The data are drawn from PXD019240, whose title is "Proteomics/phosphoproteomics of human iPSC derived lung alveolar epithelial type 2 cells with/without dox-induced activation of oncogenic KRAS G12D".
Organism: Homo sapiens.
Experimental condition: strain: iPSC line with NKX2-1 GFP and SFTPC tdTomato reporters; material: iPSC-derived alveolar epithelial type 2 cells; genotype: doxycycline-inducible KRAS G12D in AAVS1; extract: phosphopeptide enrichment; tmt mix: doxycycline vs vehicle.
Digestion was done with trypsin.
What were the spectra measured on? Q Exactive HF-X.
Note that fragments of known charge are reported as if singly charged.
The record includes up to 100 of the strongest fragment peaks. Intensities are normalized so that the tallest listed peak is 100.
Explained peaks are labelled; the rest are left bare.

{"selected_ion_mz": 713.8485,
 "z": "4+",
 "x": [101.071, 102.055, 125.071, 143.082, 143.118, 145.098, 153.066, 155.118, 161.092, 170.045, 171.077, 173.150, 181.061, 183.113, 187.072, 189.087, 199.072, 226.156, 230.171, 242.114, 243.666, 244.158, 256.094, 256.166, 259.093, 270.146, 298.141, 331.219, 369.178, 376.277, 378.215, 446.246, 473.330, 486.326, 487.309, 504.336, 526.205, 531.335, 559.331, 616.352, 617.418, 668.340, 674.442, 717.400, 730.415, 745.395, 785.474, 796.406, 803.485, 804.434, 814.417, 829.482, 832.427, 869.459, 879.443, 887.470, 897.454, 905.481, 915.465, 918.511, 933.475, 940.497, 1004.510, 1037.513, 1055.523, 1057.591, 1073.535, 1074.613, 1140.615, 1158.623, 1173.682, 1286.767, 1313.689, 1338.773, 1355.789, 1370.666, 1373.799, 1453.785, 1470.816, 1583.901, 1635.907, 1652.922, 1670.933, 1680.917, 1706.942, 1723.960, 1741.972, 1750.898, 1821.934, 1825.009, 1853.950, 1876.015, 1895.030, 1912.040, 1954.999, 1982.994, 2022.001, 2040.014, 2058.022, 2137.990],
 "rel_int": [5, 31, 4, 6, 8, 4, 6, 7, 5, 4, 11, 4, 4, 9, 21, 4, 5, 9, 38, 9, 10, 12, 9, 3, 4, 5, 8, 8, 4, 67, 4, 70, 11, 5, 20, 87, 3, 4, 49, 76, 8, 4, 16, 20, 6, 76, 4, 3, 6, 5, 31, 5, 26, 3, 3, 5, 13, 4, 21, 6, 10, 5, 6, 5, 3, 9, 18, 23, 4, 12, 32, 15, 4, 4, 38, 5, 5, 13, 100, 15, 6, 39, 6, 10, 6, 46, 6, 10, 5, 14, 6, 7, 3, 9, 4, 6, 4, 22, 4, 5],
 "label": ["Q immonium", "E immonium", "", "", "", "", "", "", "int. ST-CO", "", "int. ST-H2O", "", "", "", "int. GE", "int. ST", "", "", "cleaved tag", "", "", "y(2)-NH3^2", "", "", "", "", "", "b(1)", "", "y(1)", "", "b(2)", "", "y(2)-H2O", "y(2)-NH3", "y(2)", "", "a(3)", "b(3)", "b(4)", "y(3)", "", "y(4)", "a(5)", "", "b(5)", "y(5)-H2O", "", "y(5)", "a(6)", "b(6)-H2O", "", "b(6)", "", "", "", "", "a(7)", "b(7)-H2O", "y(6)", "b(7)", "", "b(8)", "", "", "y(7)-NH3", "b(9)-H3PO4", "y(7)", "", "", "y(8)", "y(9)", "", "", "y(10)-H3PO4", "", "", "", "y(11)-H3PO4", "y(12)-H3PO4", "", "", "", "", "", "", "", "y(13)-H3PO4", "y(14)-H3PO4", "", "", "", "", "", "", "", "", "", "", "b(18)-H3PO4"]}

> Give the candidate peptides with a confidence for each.
[TMT6plex]-TDLGESTAS[Phospho]LDS[Phospho]IVRDEGIQK[TMT6plex]
P(correct): 0.99
Other possibilities: n/a

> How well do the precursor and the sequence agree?
A theoretical m/z of 713.8488 puts the error at -0.4 ppm.